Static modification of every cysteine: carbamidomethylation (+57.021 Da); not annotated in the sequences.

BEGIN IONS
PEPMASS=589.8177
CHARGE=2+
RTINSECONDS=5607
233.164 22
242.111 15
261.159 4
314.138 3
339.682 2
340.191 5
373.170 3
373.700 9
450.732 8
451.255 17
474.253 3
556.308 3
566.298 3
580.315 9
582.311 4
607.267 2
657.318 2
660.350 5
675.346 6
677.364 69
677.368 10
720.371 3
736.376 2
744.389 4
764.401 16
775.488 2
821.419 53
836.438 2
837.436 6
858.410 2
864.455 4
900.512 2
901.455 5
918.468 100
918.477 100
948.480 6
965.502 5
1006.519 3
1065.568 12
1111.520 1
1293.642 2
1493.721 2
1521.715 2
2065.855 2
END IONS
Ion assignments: [(580.32, "y4"), (677.36, "y5 +P"), (764.40, "y6 +S"), (821.42, "y7 +G"), (918.47, "y8 +P"), (261.16, "b2 +LF"), (373.70, "y6-H2O^2+"), (901.46, "y8-NH3"), (450.73, "y8-H2O^2+"), (233.16, "a2"), (314.14, "int. SPE")]
Top hit: LFPGSPEIYR
Estimated probability: 99%
Mods: none; Calculated monoisotopic mass: 1177.6132 Da; Precursor mass error: +6.5 ppm; Share of listed intensity explained: 55%; Bonds covered: 5 of 9

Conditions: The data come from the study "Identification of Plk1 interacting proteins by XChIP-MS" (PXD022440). The biological material was derived from Xenopus laevis. The study asks which chromatin-bound and nuclear proteins interact with Polo-like kinase 1 during unperturbed DNA replication in Xenopus egg extracts. Sperm nuclei replicated in extract for 15 or 60 minutes were cross-linked, their chromatin was sheared, and it was immunoprecipitated with anti-Plk1 or pre-immune control serum before shotgun proteomics. Sample details: material: chromatin immunoprecipitate from sperm nuclei replicated in egg extract; extract: formaldehyde cross-linked chromatin immunoprecipitation, in-gel tryptic digest. Proteins were proteolysed with trypsin. Spectra from TripleTOF 4600.